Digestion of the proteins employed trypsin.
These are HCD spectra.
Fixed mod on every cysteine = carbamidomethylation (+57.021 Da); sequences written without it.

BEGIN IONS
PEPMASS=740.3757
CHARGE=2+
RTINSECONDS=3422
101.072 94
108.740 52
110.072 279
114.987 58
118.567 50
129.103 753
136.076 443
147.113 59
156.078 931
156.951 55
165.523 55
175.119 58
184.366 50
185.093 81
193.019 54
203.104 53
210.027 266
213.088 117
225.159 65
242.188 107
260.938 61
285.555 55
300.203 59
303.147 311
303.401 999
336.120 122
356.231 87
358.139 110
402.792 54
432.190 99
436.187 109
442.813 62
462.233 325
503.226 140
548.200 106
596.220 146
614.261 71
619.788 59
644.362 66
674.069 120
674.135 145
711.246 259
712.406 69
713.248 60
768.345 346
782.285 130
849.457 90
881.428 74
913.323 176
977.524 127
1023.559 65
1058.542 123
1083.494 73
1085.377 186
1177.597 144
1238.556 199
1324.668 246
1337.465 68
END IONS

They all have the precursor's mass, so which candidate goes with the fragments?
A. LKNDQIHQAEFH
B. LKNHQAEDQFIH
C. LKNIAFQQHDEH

It's A: LKNDQIHQAEFH. Matches (b and y ions) = 15 for A, 6 for B and 6 for C.

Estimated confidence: confident
What each peak is: 156.078 -> y1, 303.147 -> y2, 432.190 -> y3, 503.226 -> y4, 768.345 -> y6, 881.428 -> y7, 1238.556 -> y10, 619.788 -> y10^2+, 242.188 -> b2, 356.231 -> b3, 712.406 -> b6, 849.457 -> b7, 977.524 -> b8, 1177.597 -> b10, 1324.668 -> b11, 614.261 -> y5-17, 225.159 -> b2-17, 358.139 -> int NDQ, 101.072 -> immonium Q, 110.072 -> immonium H